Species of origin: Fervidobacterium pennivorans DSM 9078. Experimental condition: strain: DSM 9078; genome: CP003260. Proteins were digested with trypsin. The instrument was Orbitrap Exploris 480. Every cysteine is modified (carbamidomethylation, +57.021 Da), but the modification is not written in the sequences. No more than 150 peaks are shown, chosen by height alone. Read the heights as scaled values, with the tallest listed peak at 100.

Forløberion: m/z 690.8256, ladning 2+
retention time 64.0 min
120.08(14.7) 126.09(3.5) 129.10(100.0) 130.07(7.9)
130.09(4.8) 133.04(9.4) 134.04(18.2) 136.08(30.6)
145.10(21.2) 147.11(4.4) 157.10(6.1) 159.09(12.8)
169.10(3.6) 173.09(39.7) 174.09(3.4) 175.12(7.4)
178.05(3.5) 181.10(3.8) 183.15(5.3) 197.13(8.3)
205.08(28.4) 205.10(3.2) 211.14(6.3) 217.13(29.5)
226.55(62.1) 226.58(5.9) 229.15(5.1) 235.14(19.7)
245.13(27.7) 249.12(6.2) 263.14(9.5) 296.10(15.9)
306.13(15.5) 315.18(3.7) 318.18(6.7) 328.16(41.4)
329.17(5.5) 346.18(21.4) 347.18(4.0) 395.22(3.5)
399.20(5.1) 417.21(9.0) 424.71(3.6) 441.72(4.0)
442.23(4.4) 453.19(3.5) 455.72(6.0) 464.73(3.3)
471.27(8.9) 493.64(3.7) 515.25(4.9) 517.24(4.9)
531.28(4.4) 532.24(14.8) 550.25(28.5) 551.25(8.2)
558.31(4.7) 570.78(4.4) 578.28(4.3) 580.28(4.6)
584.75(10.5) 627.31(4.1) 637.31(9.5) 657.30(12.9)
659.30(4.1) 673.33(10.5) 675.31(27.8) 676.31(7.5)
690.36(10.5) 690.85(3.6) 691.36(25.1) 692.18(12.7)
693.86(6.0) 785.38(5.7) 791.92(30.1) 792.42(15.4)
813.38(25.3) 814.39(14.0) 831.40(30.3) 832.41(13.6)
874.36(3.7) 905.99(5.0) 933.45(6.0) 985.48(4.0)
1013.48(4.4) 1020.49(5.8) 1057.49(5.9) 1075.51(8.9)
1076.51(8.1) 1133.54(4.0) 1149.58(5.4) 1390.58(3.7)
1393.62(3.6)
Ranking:
1) GVKWSDGTPFTAD (99%)
Error: +0.7 ppm
Share of listed intensity explained: 42%
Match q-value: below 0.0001
Observed mass: 1379.637 Da
Peptide ends: one end was not made by the enzyme
Peaks accounted for: 120.08 immonium F, 129.10 a2+, 134.04 y1+, 157.10 b2+, 159.09 immonium W, 205.08 y2+, 306.13 y3+, 328.16 b6-H2O++, 346.18 internal-TPF, 347.18 internal-TPF iso1, 453.19 y4+, 455.72 b9-H2O++, 464.73 b9++, 471.27 b4+, 517.24 internal-KWSD, 532.24 y5-H2O+, 550.25 y5+, 551.25 y5+ iso1, 558.31 b5+, 580.28 b11-NH3++, 673.33 b6+, 813.38 b8-H2O+, 814.39 b8-H2O+ iso1, 831.40 b8+, 832.41 b8+ iso1, 1057.49 b10-H2O+, 1075.51 b10+, 1076.51 b10+ iso1